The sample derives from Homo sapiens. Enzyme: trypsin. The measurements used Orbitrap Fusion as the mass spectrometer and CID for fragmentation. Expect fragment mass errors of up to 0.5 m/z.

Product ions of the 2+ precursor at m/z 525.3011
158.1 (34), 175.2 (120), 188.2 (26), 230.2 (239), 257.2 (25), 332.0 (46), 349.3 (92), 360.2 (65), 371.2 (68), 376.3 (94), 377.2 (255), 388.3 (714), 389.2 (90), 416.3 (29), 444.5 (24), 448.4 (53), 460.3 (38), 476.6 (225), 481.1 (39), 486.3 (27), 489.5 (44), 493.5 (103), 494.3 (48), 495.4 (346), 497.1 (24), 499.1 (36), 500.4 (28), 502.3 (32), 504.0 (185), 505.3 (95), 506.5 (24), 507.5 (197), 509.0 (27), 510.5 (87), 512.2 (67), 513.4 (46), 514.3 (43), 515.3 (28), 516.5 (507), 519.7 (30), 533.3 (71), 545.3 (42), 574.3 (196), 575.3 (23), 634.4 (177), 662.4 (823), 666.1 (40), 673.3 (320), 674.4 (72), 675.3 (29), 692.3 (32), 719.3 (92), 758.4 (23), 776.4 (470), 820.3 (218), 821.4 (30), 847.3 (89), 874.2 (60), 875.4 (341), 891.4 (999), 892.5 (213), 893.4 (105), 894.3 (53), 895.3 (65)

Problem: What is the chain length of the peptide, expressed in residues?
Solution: Its length is 8 residues.

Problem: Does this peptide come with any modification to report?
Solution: Yes. To report: a TMT 6/10/11-plex tag on the N-terminus.

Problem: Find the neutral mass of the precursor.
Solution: Subtract 1.00728 from the m/z and multiply the result by 2: 1048.588 Da.

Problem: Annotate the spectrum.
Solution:
* 175.2 = y1 +R
* 388.3 = y4 +GGV
* 574.3 = y6 +GE
* 673.3 = y7 +V
* 377.2 = b1 +(tmt)-F
* 533.3 = b3 +VG
* 662.4 = b4 +E
* 719.3 = b5 +G
* 776.4 = b6 +G
* 875.4 = b7 +V
* 158.1 = y1-NH3
* 257.2 = y2-NH3
* 371.2 = y4-NH3
* 758.4 = b6-H2O
* 349.3 = a1
* 448.4 = a2
* 505.3 = a3
* 634.4 = a4
* 516.5 = parent-H2O++
* 389.2 = y4 isotope
* 575.3 = y6 isotope
* 674.4 = y7 isotope

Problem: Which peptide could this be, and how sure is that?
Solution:
  (tmt)-FVGEGGVR 0.99